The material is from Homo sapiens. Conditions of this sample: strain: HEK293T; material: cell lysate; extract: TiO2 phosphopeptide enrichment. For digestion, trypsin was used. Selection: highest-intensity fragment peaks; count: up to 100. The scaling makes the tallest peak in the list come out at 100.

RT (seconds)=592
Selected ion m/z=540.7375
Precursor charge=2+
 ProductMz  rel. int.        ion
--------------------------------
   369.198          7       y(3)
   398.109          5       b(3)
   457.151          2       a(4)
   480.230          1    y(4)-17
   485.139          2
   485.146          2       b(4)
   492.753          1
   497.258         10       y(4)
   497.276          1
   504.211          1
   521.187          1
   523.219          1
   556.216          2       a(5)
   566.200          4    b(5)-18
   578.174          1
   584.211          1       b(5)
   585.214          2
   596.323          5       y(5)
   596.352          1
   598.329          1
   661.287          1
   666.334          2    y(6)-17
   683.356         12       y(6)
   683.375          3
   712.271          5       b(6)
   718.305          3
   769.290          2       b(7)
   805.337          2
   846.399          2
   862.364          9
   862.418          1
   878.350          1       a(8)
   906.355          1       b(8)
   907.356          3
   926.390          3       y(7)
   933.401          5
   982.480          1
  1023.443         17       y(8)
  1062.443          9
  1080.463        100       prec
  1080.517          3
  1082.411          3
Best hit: GPY(+79.97)SVQGHR, probability 99%
Molecular formula: C43H66N15O16P; Monoisotopic mass: 1079.4550 Da; Precursor error: +5.1 ppm; Precursor neutral mass: 1079.460 Da; Order taken from the database: none